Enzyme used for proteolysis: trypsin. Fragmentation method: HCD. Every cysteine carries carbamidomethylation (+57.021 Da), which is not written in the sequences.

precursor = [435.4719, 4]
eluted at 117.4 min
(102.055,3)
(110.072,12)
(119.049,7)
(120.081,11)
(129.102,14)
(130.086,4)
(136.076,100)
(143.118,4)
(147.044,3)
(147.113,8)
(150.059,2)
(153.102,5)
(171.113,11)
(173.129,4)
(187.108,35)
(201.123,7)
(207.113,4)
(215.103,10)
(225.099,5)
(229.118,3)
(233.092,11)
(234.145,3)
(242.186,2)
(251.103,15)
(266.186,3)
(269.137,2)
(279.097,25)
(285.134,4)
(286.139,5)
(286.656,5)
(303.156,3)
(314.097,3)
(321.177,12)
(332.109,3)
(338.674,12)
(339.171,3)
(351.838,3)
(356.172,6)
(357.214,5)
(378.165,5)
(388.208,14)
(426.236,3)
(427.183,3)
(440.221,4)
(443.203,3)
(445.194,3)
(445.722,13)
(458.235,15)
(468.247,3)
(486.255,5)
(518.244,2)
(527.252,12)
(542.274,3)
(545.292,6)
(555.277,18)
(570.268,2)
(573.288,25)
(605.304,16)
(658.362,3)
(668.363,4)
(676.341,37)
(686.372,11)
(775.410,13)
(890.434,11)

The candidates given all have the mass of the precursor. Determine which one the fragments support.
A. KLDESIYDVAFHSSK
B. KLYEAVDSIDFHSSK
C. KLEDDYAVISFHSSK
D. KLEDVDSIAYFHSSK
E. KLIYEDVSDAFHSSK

A, which is KLDESIYDVAFHSSK. Tally of matched b and y ions: 19 for A, 8 for B, 8 for C, 8 for D and 9 for E.

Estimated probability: 0.99
Ions assigned:
mz,ion
102.055,Imm-E
110.072,Imm-H
120.081,Imm-F
129.102,y1-H2O
130.086,y1-NH3
136.076,Imm-Y
143.118,VA-CO internal
147.113,y1
171.113,VA internal
173.129,SI-CO internal
187.108,DV-CO internal
201.123,SI internal
215.103,DV internal
225.099,HS internal
229.118,LD internal
234.145,y2
242.186,b2
251.103,YD-CO internal
279.097,YD internal
285.134,FH internal
286.139,DVA internal
303.156,y5++
314.097,DES-H2O internal
321.177,y3
332.109,DES internal
338.674,y6++
351.838,y9+++
356.172,AFH internal
357.214,b3
378.165,YDV internal
388.208,y7++
440.221,y4-H2O
443.203,AFHS internal
445.194,LDES internal
445.722,y8++
458.235,y4
468.247,b4-H2O
486.255,b4
518.244,y9-H2O++
527.252,y9++
545.292,a5
555.277,b5-H2O
573.288,b5
605.304,y5
668.363,b6-H2O
676.341,y6
686.372,b6
775.410,y7
890.434,y8